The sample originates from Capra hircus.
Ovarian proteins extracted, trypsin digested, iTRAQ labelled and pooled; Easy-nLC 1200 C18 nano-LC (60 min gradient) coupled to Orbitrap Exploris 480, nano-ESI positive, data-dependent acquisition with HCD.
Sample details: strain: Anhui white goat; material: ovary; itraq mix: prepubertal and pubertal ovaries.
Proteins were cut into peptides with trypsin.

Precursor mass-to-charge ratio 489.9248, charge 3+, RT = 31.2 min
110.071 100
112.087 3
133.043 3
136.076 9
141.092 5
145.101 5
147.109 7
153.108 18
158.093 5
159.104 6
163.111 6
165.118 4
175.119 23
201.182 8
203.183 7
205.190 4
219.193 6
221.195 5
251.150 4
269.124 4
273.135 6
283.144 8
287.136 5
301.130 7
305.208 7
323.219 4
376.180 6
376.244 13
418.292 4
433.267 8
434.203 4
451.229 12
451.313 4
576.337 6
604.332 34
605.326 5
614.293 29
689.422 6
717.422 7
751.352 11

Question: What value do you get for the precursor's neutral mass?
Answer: First m/z − 1.00728, then × 3: 1466.753 Da.

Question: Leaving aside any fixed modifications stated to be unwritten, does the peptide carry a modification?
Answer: Yes, it has an iTRAQ 8-plex tag on the N-terminus.

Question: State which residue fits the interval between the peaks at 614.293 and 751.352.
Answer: Measured gap 137.059 versus residue mass 137.059: a match to histidine (H).

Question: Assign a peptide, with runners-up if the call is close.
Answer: [iTRAQ8plex]-AGGNLHYFER (confidence 0.99)

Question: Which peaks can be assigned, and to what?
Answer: 110.07 immonium H | 604.33 b4+ | 614.29 y4+ | 175.12 y1+ | 376.24 b1+ | 451.23 y3+ | 751.35 y5+ | 136.08 immonium Y | 433.27 b2+ | 717.42 b5+ | 301.13 HY internal | 689.42 a5+ | 273.14 HY-CO internal | 376.18 y5++ | 576.34 a4+ | 158.09 y1-NH3+ | 287.14 y2-NH3+ | 251.15 LH internal | 434.20 y3-NH3+ | 112.09 immonium R-NH3

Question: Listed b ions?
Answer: b1, b2, b4 and b5.

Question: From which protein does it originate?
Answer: procollagen-proline 4-dioxygenase (A0A8C2SE71), residues 368 to 377; the same sequence is also encoded elsewhere (other genes: 7).

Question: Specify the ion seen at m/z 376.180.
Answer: The peak at m/z 376.180 is y5++: the last 5 residues (HYFER), charge 2+.

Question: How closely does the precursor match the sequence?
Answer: We calculate m/z 489.9264, so the error is -3.2 ppm.